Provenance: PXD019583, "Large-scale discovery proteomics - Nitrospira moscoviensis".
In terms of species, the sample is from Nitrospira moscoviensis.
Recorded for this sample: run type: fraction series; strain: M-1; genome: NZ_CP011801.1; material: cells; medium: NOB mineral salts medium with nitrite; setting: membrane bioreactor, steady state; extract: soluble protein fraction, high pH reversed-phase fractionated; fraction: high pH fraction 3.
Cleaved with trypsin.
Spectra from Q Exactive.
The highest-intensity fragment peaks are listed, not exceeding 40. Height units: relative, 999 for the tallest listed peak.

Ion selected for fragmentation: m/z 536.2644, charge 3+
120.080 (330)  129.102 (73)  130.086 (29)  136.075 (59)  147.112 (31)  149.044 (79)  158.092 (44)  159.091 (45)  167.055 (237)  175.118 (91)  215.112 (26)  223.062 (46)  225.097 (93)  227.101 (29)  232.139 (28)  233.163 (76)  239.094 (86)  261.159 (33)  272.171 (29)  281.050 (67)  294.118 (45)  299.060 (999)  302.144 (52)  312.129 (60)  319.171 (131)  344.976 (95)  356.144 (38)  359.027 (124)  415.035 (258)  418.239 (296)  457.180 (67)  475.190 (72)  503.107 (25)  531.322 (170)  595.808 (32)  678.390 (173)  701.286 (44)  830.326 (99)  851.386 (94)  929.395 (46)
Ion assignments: y1 +R at 175.118, y2 +G at 232.139, y3 +S at 319.171, y4 +V at 418.239, y5 +I at 531.322, y6 +F at 678.390, b2 +SH at 225.097, b3 +S at 312.129, b4 +Y at 475.190, b6 +PE at 701.286, b7 +E at 830.326, b8 +V at 929.395, y1-NH3 at 158.092, y2-NH3 at 215.112, y3-NH3 at 302.144, b3-H2O at 294.118, b4-H2O at 457.180, internal PE at 227.101, internal FI-CO at 233.163, internal FI at 261.159, internal PEE at 356.144, immonium F at 120.080, immonium Y at 136.075
Match: SHSYPEEVFIVSGR
ID confidence: 0.99
Chemical formula: C72H107N19O23 | Precursor mass error: -4.6 ppm | Explained intensity: 47% | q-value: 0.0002 | Protein match: ChrR-like cupin domain-containing protein (NITMOv2_2323, A0A0K2GCR3) | Observed mass: 1605.771 Da | Residues the ladder does not order: S1-H2, P5-E6